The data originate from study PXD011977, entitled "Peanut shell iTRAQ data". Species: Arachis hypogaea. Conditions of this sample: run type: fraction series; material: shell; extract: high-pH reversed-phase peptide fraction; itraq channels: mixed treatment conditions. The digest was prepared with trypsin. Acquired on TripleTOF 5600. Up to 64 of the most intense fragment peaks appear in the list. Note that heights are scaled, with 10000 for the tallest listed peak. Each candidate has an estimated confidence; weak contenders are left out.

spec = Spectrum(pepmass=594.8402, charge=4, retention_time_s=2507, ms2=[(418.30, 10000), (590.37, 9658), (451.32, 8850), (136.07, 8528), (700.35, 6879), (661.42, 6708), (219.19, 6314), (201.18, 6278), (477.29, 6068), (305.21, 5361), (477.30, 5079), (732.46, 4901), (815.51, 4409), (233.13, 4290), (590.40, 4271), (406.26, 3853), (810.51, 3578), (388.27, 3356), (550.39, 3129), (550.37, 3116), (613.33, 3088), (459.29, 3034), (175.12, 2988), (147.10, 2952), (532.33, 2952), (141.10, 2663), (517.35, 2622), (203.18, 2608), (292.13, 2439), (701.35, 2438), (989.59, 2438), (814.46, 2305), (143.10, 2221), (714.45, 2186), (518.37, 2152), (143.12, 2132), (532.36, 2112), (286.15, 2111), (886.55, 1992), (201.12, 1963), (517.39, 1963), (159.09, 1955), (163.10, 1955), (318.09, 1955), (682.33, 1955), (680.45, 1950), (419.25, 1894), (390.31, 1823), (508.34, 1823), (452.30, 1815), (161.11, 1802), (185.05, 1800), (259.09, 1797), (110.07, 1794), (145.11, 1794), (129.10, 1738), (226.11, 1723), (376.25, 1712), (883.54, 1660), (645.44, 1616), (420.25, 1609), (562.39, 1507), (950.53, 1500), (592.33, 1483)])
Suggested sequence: [iTRAQ8plex]-TALAATVGIDSDFPYVK[iTRAQ8plex], probability 0.99
Matched intensity: 29%
Observed mass: 2375.332 Da
Order taken from the database: T6-G8, I9-F13, P14-Y15
Fragment annotation: 406.26 b1, 451.32 y1, 459.29 b2-18, 477.30 b2, 550.39 y2, 562.39 a3, 590.37 b3, 661.42 b4, 714.45 b5-18, 732.46 b5, 810.51 y4, 815.51 b6-18, 950.53 y15^2, 989.59 b8